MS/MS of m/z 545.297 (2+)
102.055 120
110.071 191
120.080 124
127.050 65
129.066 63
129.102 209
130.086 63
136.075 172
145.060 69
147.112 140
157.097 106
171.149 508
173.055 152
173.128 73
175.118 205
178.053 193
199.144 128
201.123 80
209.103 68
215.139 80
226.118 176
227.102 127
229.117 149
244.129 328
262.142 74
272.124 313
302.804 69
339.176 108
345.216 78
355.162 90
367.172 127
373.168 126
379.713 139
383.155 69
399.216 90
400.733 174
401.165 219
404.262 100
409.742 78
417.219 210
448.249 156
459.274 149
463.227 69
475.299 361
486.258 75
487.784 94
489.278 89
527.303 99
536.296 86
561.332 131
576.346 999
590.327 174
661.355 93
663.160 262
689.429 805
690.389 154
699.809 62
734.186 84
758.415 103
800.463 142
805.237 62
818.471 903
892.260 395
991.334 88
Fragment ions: {"y1 +K": 147.112, "y3 +TR": 404.262, "y4 +A": 475.299, "y5 +T": 576.346, "y6 +L": 689.429, "y6++": 345.216, "y7 +E": 818.471, "y7++": 409.742, "y8++ +V": 459.274, "y9++ +G": 487.784, "b2 +N(deam)G": 173.055, "b3 +V": 272.124, "b4 +E": 401.165, "y1-H2O": 129.102, "y1-NH3": 130.086, "y7-H2O": 800.463, "y7-H2O++": 400.733, "b4-H2O": 383.155, "a2": 145.060, "a3": 244.129, "a4": 373.168, "precursor-H2O++": 536.296, "int. GV": 157.097, "int. VE-CO": 201.123, "int. LT": 215.139, "int. VE": 229.117, "immonium E": 102.055}
Candidate: N(deam)GVELTATRK
P(correct): 0.99
Alternatives: n/a
Elemental formula: C45H80N14O17
Share of listed intensity explained: 55%
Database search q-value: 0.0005
Order not shown by the fragments: T8-R9

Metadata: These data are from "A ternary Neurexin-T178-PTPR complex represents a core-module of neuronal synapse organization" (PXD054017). Organisms in this study: Mus musculus and Rattus norvegicus. Protease used: trypsin.